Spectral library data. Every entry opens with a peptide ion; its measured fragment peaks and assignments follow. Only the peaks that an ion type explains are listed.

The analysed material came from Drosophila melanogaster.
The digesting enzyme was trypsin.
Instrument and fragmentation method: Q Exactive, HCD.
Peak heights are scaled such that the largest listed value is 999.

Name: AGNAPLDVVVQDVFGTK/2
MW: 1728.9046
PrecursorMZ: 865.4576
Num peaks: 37
101.071 83 a2
120.081 298 immonium F
129.066 129 b2
129.102 154 y1-H2O
130.086 70 y1-NH3
147.113 95 y1
158.092 84 internal NA-CO
169.098 97 internal AP
172.072 63 internal GN
183.149 310 internal PL-CO
186.087 78 internal NA
199.144 61 internal VV
211.144 177 internal PL
228.134 57 internal VQ
243.109 999 b3
286.151 304 a4
305.182 167 y3
306.146 58 internal FGT
314.144 316 b4
326.171 471 internal PLD
343.160 87 internal VQD
425.240 311 internal PLDV
442.229 74 internal VVQD
452.252 279 y4
524.309 186 internal PLDVV
551.321 152 y5
623.379 85 internal PLDVVV
666.345 123 y6
708.887 82 y13 2+
777.381 73 y7-NH3
794.407 198 y7
893.471 377 y8
992.542 391 y9
1091.610 173 y10
1206.642 244 y11
1319.724 101 y12
1416.771 372 y13
Match confidence: 99%

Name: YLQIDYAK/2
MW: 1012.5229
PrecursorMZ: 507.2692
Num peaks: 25
101.071 102 immonium Q
129.102 204 y1-H2O
130.086 57 y1-NH3
136.076 999 immonium Y
147.113 105 y1
200.139 20 y2-H2O
214.155 40 internal LQ-CO
218.150 90 y2
229.118 22 internal ID
242.150 65 internal LQ
249.160 360 a2
251.102 24 internal DY-CO
277.154 40 b2
279.097 27 internal DY
350.134 19 internal DYA
357.176 45 internal QID
360.191 37 y6-H2O 2+
381.213 119 y3
392.181 28 internal IDY
496.239 102 y4
609.324 85 y5
719.374 66 y6-H2O
720.360 121 y6-NH3
737.382 91 y6
850.458 52 y7
Match confidence: 99%

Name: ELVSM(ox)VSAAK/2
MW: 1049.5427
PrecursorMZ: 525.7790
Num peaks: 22
102.055 147 a1
129.102 415 y1-H2O
130.086 260 y1-NH3
147.113 532 y1
201.123 104 y2-NH3
215.139 999 a2
218.150 159 y2
225.123 138 b2-H2O
243.134 401 b2
258.144 66 internal VSA
289.186 144 y3
323.180 59 y7-CH4SO 2+
334.142 86 internal VSM(ox)
355.181 55 y7 2+
376.219 348 y4
475.286 279 y5
558.328 90 y6-CH4SO
622.324 125 y6
645.355 539 y7-CH4SO
709.354 616 y7
744.425 247 y8-CH4SO
808.424 204 y8
Match confidence: 99%

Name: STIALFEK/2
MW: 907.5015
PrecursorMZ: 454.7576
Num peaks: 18
102.055 180 immonium E
120.081 999 immonium F
129.102 873 y1-H2O
130.086 391 y1-NH3
147.113 667 y1
161.092 504 a2
171.076 164 b2-H2O
189.087 418 b2
258.144 379 y2-H2O
276.155 395 y2
284.160 180 b3-H2O
298.212 190 internal IAL
390.204 80 internal LFE
423.223 461 y3
461.239 77 internal ALFE
536.308 270 y4
607.345 676 y5
720.429 376 y6
Match confidence: 99%